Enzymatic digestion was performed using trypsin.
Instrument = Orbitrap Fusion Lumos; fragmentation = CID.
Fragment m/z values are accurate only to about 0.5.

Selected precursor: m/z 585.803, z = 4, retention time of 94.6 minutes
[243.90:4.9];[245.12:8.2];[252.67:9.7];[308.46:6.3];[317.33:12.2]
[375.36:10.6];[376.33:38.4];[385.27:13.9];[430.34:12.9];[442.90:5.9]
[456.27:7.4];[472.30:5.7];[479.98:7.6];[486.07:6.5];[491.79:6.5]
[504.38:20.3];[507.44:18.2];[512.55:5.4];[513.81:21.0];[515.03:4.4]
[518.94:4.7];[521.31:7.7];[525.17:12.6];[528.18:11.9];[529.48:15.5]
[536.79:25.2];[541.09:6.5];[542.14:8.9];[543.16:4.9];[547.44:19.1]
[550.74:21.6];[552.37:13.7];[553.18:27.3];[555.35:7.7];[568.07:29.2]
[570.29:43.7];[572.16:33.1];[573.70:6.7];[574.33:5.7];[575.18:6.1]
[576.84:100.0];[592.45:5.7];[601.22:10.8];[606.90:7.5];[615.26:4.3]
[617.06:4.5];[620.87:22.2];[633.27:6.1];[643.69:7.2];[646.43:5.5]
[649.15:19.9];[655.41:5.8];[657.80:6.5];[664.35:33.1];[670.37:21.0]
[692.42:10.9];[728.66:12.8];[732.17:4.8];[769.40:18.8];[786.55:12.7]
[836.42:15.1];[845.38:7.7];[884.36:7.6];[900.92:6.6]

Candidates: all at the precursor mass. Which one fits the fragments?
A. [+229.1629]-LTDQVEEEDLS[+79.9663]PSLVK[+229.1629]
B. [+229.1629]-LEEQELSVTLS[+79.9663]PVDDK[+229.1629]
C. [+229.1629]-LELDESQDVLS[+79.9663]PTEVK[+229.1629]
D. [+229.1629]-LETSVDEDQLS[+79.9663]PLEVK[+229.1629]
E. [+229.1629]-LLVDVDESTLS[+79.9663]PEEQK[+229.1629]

The answer is E. Matched b and y ion counts: 3 for A, 6 for B, 4 for C, 5 for D and 17 for E.

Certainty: 98%
Fragment assignments:
252.67 y2^2+
317.33 y3^2+
376.33 y1
430.34 y5^2+
456.27 b2
504.38 y2
513.81 y6^2+
521.31 y7-98^2+
550.74 b8^2+
555.35 b3
570.29 y7^2+
572.16 y8-98^2+
601.22 b9^2+
620.87 y8^2+
633.27 y3
664.35 y9^2+
670.37 b4
692.42 b11-98^2+
769.40 b5
786.55 y11^2+